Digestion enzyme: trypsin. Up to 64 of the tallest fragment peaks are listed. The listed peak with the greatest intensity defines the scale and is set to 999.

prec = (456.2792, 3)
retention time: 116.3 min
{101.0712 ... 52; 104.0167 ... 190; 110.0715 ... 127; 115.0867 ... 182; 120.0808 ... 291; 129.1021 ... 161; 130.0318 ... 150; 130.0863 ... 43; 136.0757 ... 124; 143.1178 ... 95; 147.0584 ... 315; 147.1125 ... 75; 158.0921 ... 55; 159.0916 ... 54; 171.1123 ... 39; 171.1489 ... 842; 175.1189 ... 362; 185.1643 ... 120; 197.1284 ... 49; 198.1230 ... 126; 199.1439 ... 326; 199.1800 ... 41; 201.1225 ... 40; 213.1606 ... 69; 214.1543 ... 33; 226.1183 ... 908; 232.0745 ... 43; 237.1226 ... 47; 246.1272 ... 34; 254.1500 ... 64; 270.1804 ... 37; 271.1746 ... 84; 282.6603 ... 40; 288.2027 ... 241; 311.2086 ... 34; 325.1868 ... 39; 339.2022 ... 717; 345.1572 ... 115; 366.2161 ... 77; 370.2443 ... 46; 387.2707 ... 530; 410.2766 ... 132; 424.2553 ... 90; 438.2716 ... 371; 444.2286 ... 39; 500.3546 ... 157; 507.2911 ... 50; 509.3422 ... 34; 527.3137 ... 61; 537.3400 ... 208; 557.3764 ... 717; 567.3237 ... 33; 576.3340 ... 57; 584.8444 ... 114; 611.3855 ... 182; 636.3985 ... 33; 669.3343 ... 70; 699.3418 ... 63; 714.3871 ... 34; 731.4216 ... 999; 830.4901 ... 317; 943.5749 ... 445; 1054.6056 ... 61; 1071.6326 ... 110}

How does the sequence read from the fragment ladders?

With m/z 456.2792 and charge 3+, the precursor has a neutral mass of 1365.816 Da.

Take water plus a proton (19.018) as the start and read the y series from the C-terminus:
y1 175.1189: +156.1011 = R
y2 288.2027: +113.0838 = L/I
y3 387.2707: +99.0680 = V
y4 500.3546: +113.0839 = L/I
y5 557.3764: +57.0218 = G
y(n) 731.4216: +174.0452 = tentatively S + S
y(n) 830.4901: +99.0685 = V
y(n) 943.5749: +113.0848 = L/I
y(n) 1071.6326: +128.0577 = Q
How far from the last y ion to MH+? 295.19 = a gap (residues unknown)

b series, N-terminal residue first, counted from a proton (1.007):
b2 199.1439: +198.1366 = tentatively V + V
b4 424.2553: +225.1114 = a gap that may be P + Q (this step gives no order)
b5 537.3400: +113.0847 = L/I

b 199.1439 plus y 1071.6326 differs from the neutral mass plus two protons by 97.05 = P

Together the steps give [198.1366 Da]PQLV[174.0452 Da]GLVLR, with each open stretch written as its mass. Leu and Ile weigh the same, so both are written L.

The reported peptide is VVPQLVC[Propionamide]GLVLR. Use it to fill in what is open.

198.1366: VV, 198.137 by calculation
174.0452: C[Propionamide], 174.046 by calculation
The peptide's calculated mass is 1365.817 Da.

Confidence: strong, 90%
Peaks accounted for:
y_1: 175.1189
y_2: 288.2027
y_3: 387.2707
y_4: 500.3546
y_5: 557.3764
y_6: 731.4216
y_6^2+: 366.2161
y_7: 830.4901
y_8: 943.5749
y_9: 1071.6326
y_10^2+: 584.8444
b_2: 199.1439
b_4: 424.2553
b_5: 537.3400
y_1-NH3: 158.0921
y_2-NH3: 271.1746
y_3-NH3: 370.2443
y_9-NH3: 1054.6056
y_10-NH3^2+: 576.3340
a_2: 171.1489
a_5: 509.3422
int GL-CO: 143.1178
int GL: 171.1123
int LV-CO: 185.1643
int VP: 197.1284
int PQ-CO: 198.1230
int LV: 213.1606
int PQ: 226.1183
int C[Propionamide]G: 232.0745
int GLV: 270.1804
int VPQ: 325.1868
int PQL: 339.2022
int C[Propionamide]GL: 345.1572
int VPQL: 438.2716
int LVC[Propionamide]G: 444.2286
int PQLVC[Propionamide]G: 669.3343
immonium Q: 101.0712